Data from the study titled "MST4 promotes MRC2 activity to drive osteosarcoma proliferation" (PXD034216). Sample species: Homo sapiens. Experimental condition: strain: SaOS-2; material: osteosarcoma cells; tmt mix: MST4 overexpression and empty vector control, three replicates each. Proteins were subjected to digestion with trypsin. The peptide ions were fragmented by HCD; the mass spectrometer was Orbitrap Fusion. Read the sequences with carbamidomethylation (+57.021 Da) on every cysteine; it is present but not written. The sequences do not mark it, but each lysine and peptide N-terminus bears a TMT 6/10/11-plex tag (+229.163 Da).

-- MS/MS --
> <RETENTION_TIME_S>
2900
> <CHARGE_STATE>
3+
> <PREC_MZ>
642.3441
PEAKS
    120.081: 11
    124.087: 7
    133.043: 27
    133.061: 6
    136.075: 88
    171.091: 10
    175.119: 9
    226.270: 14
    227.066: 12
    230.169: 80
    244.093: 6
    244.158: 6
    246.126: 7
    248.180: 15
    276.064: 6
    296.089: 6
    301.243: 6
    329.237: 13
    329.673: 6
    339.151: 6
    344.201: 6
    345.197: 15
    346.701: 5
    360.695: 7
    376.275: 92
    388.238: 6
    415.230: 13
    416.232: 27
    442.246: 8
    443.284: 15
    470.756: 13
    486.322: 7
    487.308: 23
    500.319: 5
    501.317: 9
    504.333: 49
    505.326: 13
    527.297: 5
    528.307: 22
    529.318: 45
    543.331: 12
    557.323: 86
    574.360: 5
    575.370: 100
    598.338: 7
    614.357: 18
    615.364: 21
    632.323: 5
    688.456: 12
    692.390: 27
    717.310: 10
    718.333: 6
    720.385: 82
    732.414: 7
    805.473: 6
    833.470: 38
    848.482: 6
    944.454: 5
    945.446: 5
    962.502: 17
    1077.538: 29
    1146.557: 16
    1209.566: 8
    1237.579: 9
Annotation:
| m/z | ion |
|---|---|
| 376.275 | y1 +K |
| 504.333 | y2 +Q |
| 575.370 | y3 +A |
| 688.456 | y4 +I |
| 848.482 | y5 +C |
| 329.237 | b1 +V |
| 443.284 | b2 +N |
| 557.323 | b3 +N |
| 720.385 | b4 +Y |
| 833.470 | b5 +I |
| 1077.538 | b7 +ED |
| 1237.579 | b8 +C |
| 486.322 | y2-H2O |
| 487.308 | y2-NH3 |
| 244.158 | y2-NH3++ |
| 416.232 | y5-NH3++ |
| 301.243 | a1 |
| 692.390 | a4 |
| 805.473 | a5 |
| 1209.566 | a8 |
| 276.064 | int. DC |
| 133.043 | imm(C(cam)) |
| 136.075 | imm(Y) |
| 230.169 | tag ion |
Matches:
  VNNYIEDCIAQK - 99%
PTMs: only the fixed ones; Formula: C78[13C]8H139N19[15N]2O26S; Precursor mass error: -1.3 ppm; Share of listed intensity explained: 66%; Cleavages seen: 10 of 11; Species: Homo sapiens; Order taken from the database: E6-D7